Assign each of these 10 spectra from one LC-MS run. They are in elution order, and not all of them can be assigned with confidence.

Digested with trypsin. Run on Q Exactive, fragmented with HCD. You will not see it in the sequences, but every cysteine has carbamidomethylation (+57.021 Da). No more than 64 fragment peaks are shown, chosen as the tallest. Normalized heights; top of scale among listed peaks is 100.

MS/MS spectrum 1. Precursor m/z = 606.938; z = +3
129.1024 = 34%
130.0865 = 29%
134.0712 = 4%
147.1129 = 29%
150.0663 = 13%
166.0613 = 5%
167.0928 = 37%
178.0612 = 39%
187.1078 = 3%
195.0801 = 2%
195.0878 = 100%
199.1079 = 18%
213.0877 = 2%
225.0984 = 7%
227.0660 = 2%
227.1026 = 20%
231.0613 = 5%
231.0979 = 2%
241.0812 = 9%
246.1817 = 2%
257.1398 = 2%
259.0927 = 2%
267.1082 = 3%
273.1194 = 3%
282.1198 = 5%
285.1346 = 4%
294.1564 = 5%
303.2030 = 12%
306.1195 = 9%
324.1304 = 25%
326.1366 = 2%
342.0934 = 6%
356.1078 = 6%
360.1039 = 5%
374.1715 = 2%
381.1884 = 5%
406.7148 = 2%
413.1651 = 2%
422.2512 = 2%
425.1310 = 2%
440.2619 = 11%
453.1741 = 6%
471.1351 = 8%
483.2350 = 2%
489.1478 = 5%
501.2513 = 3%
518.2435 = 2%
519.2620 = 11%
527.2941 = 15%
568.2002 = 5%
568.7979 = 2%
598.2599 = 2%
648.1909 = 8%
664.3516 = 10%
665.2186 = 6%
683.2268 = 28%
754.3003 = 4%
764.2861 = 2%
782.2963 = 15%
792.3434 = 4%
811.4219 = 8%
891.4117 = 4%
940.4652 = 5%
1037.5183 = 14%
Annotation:
147.1129,y1 +K
246.1817,y2 +V
303.2030,y3 +G
440.2619,y4 +H
527.2941,y5 +S
664.3516,y6 +H
811.4219,y7 +F
940.4652,y8 +E
1037.5183,y9 +P
519.2620,y9 2+
568.7979,y10 2+ +V
195.0878,b2 +GH
324.1304,b3 +E
453.1741,b4 +E
568.2002,b5 +D
683.2268,b6 +D
782.2963,b7 +V
129.1024,y1-H2O
130.0865,y1-NH3
422.2512,y4-H2O
306.1195,b3-H2O
665.2186,b6-H2O
764.2861,b7-H2O
167.0928,a2
754.3003,a7
199.1079,internal-PE-CO
225.0984,internal-HS
227.1026,internal-PE
231.0613,internal-DD
231.0979,internal-EE-CO
241.0812,internal-EE-H2O
257.1398,internal-FH-CO
259.0927,internal-EE
267.1082,internal-HE
282.1198,internal-SHG
285.1346,internal-FH
294.1564,internal-HGV
342.0934,internal-EDD-H2O
360.1039,internal-EDD
374.1715,internal-PEF
381.1884,internal-SHGV
489.1478,internal-EEDD
598.2599,internal-PEFHS
Putative peptide: GHEEDDVPEFHSHGVK (prob. 90%)

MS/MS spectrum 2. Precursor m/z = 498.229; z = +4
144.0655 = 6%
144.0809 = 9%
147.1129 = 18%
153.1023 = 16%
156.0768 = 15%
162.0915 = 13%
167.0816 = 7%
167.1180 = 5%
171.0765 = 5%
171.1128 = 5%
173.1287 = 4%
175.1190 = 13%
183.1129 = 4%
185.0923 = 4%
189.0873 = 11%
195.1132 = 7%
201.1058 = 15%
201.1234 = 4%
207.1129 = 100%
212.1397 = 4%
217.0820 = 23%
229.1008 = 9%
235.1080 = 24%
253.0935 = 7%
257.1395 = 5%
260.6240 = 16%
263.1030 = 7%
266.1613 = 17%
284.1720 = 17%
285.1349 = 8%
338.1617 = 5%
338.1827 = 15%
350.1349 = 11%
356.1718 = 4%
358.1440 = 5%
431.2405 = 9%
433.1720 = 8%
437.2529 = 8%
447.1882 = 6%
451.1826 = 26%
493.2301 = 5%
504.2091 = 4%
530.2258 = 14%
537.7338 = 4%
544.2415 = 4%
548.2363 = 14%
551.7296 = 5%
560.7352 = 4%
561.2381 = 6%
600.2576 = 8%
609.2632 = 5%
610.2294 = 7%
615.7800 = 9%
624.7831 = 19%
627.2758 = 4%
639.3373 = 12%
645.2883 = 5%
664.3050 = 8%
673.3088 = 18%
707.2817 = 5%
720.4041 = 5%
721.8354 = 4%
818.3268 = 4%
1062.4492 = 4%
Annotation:
147.1129,y1 +K
284.1720,y2 +H
431.2405,y3 +F
639.3373,y5 +HA
624.7831,y10 2+
673.3088,y11 2+ +P
721.8354,y12 2+ +P
235.1080,b2 +SF
350.1349,b3 +D
451.1826,b4 +T
548.2363,b5 +P
645.2883,b6 +P
266.1613,y2-H2O
615.7800,y10-H2O 2+
664.3050,y11-H2O 2+
433.1720,b4-H2O
530.2258,b5-H2O
627.2758,b6-H2O
207.1129,a2
167.1180,internal-PP-CO
189.0873,internal-DT-CO
195.1132,internal-PP
201.1058,internal-PM-CO
217.0820,internal-DT
229.1008,internal-PM
253.0935,internal-HD
257.1395,internal-FH-CO
263.1030,internal-FD
285.1349,internal-FH
356.1718,internal-HAF
358.1440,internal-PME
493.2301,internal-HAFH
610.2294,internal-PMEHD
707.2817,internal-PPMEHD
Putative peptide: SFDTPPPPMEHDHAFHK (prob. 99%)

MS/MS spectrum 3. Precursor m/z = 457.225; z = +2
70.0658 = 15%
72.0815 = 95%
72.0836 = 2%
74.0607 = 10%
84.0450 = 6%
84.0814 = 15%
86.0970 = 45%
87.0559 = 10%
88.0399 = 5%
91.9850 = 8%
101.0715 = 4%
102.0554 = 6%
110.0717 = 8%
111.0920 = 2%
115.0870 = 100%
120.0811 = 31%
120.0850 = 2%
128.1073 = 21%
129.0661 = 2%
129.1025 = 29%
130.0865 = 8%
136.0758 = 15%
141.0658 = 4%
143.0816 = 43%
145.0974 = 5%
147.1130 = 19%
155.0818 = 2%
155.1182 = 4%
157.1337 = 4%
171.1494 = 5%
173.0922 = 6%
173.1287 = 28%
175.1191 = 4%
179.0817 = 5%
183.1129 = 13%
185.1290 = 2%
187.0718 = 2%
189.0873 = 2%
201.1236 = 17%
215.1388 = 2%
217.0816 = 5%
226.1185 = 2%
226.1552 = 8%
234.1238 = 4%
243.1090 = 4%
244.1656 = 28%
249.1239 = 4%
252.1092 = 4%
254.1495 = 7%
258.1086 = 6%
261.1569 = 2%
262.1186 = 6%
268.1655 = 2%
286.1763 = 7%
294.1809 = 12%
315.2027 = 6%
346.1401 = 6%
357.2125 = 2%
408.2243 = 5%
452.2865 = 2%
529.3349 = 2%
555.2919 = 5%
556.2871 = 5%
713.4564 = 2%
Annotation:
147.1130,y1 +K
294.1809,y2 +F
408.2243,y3 +N
555.2919,y4 +F
143.0816,b2 +AA
258.1086,b3 +D
129.1025,y1-H2O
130.0865,y1-NH3
115.0870,a2
74.0607,immonium T
84.0814,immonium K-NH3
87.0559,immonium N
88.0399,immonium D
120.0811,immonium F
Putative peptide: AADTFNFK (prob. 99%)

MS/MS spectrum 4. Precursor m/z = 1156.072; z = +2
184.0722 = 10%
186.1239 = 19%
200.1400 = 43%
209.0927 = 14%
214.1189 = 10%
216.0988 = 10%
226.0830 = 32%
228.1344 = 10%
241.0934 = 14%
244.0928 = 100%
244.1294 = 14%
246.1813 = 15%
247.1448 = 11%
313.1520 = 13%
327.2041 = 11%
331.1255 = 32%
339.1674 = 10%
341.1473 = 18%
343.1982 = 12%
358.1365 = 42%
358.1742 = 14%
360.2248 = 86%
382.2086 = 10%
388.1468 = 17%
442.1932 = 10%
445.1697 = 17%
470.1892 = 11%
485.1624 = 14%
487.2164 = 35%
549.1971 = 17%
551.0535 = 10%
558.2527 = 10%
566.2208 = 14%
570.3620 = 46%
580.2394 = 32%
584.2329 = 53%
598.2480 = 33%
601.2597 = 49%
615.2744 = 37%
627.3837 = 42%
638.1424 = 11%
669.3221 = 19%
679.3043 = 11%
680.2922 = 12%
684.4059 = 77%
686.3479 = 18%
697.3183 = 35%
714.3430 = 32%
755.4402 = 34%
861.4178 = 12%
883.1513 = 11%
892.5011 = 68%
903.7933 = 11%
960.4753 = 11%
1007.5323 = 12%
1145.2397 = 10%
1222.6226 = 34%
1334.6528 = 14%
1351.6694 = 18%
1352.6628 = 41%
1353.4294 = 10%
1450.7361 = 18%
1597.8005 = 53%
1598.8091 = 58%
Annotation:
246.1813,y2 +VK
360.2248,y3 +N
570.3620,y5 +PL
627.3837,y6 +G
684.4059,y7 +G
755.4402,y8 +A
892.5011,y9 +H
1007.5323,y10 +D
1222.6226,y12 +SQ
1351.6694,y13 +E
1450.7361,y14 +V
1597.8005,y15 +F
244.1294,b3 +VGS
358.1742,b4 +N
487.2164,b5 +E
601.2597,b6 +N
714.3430,b7 +I
861.4178,b8 +F
960.4753,b9 +V
343.1982,y3-NH3
341.1473,b4-NH3
470.1892,b5-NH3
584.2329,b6-NH3
697.3183,b7-NH3
686.3479,a7
186.1239,internal-NV-CO
200.1400,internal-NI-CO
214.1189,internal-NV
216.0988,internal-SQ
226.0830,internal-NE-H2O
228.1344,internal-NI
244.0928,internal-NE
247.1448,internal-FV
327.2041,internal-LNV
331.1255,internal-SNE
358.1365,internal-NEN
382.2086,internal-GPLN
388.1468,internal-GSNE
445.1697,internal-SNEN
1598.8091,y15 iso1
Putative peptide: VGSNENIFVESQDHAGGPLNVK (prob. 99%)

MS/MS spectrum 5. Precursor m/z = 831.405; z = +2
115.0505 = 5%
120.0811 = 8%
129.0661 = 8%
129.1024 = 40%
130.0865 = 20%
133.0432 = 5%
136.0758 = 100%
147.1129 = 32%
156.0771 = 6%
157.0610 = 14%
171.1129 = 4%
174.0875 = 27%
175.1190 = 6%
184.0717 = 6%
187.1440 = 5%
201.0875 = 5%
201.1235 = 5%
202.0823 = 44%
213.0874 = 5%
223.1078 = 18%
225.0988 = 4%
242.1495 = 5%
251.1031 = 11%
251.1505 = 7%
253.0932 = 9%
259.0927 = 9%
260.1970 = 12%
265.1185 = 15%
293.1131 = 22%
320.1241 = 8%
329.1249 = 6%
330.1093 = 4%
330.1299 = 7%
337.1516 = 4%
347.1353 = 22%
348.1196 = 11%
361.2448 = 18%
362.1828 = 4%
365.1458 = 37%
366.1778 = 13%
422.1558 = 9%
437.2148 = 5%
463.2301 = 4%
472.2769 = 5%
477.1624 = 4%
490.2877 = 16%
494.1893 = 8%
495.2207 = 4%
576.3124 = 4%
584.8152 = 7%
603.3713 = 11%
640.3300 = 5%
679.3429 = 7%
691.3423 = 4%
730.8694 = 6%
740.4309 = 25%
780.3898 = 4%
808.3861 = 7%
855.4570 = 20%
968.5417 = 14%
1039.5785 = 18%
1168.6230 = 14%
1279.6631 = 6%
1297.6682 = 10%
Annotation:
147.1129,y1 +K
260.1970,y2 +L
361.2448,y3 +T
490.2877,y4 +E
603.3713,y5 +L
740.4309,y6 +H
855.4570,y7 +D
968.5417,y8 +L
1039.5785,y9 +A
1168.6230,y10 +E
584.8152,y10 2+
1297.6682,y11 +E
730.8694,y12 2+ +Y
202.0823,b2 +NS
365.1458,b3 +Y
494.1893,b4 +E
129.1024,y1-H2O
130.0865,y1-NH3
472.2769,y4-H2O
1279.6631,y11-H2O
640.3300,y11-H2O 2+
184.0717,b2-H2O
347.1353,b3-H2O
348.1196,b3-NH3
477.1624,b4-NH3
174.0875,a2
337.1516,a3
201.0875,internal-EA
223.1078,internal-SY-CO
225.0988,internal-DH-CO
251.1031,internal-SY
251.1505,internal-HL
253.0932,internal-DH
259.0927,internal-EE
265.1185,internal-YE-CO
293.1131,internal-YE
330.1299,internal-EEA
366.1778,internal-LDH
422.1558,internal-YEE
437.2148,internal-ALDH
495.2207,internal-DHLE
136.0758,immonium Y
Putative peptide: NSYEEALDHLETLK (prob. 70%); or NSYEEAIDHLETLK (prob. 25%)
I/L variants: identical fragment masses.

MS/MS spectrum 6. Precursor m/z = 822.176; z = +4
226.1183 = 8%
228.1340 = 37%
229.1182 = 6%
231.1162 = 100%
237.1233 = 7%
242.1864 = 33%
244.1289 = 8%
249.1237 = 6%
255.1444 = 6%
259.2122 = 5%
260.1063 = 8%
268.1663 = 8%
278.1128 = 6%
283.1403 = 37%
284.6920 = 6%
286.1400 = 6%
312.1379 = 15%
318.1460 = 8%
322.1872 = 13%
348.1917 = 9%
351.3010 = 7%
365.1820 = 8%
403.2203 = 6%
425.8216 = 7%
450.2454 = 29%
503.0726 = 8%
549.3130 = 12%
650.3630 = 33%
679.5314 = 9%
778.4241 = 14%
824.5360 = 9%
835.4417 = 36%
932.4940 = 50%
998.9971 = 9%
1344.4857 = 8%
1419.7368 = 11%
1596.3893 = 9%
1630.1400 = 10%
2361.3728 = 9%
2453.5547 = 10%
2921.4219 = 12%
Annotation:
322.1872,y2 +FR
450.2454,y3 +Q
549.3130,y4 +V
650.3630,y5 +T
778.4241,y6 +Q
835.4417,y7 +G
932.4940,y8 +P
1419.7368,y12
231.1162,b2 +VM
228.1340,internal-VQ
242.1864,internal-IK
244.1289,internal-DK
249.1237,internal-TF
278.1128,internal-YN
283.1403,internal-PGQ
348.1917,internal-TFV
Putative peptide: VMIKPYSPMTFVQTDKPIYNPGQTVQFR (prob. 90%)

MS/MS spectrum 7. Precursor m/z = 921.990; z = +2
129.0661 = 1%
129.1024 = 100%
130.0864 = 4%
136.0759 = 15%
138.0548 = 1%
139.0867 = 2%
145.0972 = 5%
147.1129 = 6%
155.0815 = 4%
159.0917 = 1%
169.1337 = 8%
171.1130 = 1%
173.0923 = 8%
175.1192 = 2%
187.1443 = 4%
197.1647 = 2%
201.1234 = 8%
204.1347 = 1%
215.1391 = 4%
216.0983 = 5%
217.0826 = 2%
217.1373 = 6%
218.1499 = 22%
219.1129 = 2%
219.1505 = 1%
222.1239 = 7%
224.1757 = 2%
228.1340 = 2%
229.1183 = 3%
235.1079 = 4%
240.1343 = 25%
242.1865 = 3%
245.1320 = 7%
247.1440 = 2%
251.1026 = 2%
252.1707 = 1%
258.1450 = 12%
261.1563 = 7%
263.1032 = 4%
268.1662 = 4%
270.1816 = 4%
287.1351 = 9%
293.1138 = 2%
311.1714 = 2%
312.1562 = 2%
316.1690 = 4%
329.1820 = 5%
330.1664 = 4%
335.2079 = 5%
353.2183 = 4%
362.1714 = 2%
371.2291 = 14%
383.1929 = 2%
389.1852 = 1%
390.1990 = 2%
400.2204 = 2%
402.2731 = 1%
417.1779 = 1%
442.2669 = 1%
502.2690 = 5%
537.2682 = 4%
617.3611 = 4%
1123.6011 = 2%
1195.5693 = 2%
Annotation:
218.1499,y2 +KA
402.2731,y4 +AI
617.3611,y6 +SQ
1123.6011,y10
258.1450,b2 +EK
371.2291,b3 +L
502.2690,b4 +M
201.1234,y2-NH3
240.1343,b2-H2O
353.2183,b3-H2O
287.1351,internal-SQA
311.1714,internal-ISQ-H2O
316.1690,internal-LMA
329.1820,internal-ISQ
400.2204,internal-ISQA
136.0759,immonium Y
Putative peptide: EKLMAFYETISQAIKA (prob. 90%)

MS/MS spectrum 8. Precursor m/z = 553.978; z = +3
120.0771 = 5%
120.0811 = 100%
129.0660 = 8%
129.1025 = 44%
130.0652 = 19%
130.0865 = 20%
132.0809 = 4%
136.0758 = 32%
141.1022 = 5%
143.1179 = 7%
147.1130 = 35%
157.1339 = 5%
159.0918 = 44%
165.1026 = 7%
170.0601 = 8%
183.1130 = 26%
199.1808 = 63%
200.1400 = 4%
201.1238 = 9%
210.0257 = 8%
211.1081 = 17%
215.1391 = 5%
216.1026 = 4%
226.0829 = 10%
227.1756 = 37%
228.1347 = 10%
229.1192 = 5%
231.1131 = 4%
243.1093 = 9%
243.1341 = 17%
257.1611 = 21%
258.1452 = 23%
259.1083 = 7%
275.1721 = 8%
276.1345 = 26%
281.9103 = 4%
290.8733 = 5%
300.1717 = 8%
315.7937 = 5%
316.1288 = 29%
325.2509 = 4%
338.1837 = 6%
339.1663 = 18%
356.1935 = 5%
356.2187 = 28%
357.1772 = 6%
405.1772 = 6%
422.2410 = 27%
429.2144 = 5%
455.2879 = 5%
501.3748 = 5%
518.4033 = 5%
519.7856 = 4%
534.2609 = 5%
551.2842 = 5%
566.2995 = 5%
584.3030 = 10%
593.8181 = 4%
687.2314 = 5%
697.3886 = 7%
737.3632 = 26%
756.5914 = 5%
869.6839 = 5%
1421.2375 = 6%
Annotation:
147.1130,y1 +K
275.1721,y2 +Q
422.2410,y3 +F
551.2842,y4 +E
737.3632,y5 +W
227.1756,b2 +II
356.2187,b3 +E
455.2879,b4 +V
697.3886,b6 +QN
129.1025,y1-H2O
130.0865,y1-NH3
257.1611,y2-H2O
258.1452,y2-NH3
534.2609,y4-NH3
199.1808,a2
200.1400,internal-VQ-CO
201.1238,internal-EV-CO
211.1081,internal-EV-H2O
215.1391,internal-IE-CO
228.1347,internal-VQ
229.1192,internal-EV
243.1093,internal-QN
243.1341,internal-IE
276.1345,internal-FQ
300.1717,internal-IW
316.1288,internal-WE
339.1663,internal-EVQ-H2O
356.1935,internal-QNL
357.1772,internal-EVQ
405.1772,internal-EFQ
429.2144,internal-IWE
120.0811,immonium F
159.0918,immonium W
Putative peptide: IIEVQNLIWEFQK (prob. 99%)

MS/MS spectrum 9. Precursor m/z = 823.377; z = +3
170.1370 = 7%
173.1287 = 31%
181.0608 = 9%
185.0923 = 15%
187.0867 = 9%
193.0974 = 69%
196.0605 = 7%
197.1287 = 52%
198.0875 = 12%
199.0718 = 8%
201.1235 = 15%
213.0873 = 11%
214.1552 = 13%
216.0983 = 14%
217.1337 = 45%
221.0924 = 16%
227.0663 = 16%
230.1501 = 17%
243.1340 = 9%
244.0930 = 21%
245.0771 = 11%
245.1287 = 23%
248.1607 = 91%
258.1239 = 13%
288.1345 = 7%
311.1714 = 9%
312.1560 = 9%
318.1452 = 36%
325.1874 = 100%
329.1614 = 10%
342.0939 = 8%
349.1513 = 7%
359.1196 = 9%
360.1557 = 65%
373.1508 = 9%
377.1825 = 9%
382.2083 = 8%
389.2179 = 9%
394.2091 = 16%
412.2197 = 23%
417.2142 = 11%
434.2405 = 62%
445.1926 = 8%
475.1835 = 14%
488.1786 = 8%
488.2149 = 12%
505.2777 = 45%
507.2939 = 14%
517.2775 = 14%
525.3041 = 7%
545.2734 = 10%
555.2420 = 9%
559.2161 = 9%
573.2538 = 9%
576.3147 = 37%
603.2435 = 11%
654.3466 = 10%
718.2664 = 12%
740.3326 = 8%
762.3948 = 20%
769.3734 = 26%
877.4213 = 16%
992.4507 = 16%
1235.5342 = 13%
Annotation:
248.1607,y2 +TK
434.2405,y3 +W
505.2777,y4 +A
576.3147,y5 +A
762.3948,y6 +W
877.4213,y7 +D
992.4507,y8 +D
1235.5342,y10 +DQ
740.3326,y12 2+ +PF
221.0924,b2 +GY
318.1452,b3 +P
417.2142,b4 +V
545.2734,b5 +Q
230.1501,y2-H2O
488.2149,y8-NH3 2+
193.0974,a2
389.2179,a4
517.2775,a5
325.1874,internal-PVQ
329.1614,internal-WAA
359.1196,internal-DQD
360.1557,internal-DPF
373.1508,internal-DWA
412.2197,internal-PVQS
445.1926,internal-SIED
475.1835,internal-DPFD
488.1786,internal-DDWA
525.3041,internal-PVQSI
603.2435,internal-PFDQD
654.3466,internal-PVQSIE
718.2664,internal-PFDQDD
Putative peptide: GYPVQSIEDPFDQDDWAAWTK (prob. 99%)

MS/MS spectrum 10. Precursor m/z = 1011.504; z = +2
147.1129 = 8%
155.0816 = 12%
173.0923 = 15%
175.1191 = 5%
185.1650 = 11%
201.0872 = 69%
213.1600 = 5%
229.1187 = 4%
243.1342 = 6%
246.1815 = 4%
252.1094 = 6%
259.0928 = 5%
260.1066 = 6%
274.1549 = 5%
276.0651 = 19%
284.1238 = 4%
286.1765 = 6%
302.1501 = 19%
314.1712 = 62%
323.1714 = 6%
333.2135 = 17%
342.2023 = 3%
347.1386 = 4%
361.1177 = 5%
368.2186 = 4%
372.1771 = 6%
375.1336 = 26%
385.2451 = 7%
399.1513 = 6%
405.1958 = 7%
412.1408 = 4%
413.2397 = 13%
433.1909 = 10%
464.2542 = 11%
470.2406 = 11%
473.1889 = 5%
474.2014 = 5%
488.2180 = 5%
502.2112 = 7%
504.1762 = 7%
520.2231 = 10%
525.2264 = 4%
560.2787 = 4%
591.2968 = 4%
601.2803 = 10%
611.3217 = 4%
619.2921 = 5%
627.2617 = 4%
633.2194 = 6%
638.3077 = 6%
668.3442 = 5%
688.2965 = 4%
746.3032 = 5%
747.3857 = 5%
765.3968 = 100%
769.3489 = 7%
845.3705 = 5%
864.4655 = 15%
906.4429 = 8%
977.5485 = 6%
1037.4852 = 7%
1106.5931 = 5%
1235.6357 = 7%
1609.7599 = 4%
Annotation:
147.1129,y1 +K
977.5485,y7
1106.5931,y8 +E
1609.7599,y12
229.1187,b2 +DI
413.2397,b4 +AL
601.2803,b10 2+
385.2451,a4
Putative peptide: DIALMDEQEREEFIRK (prob. 90%)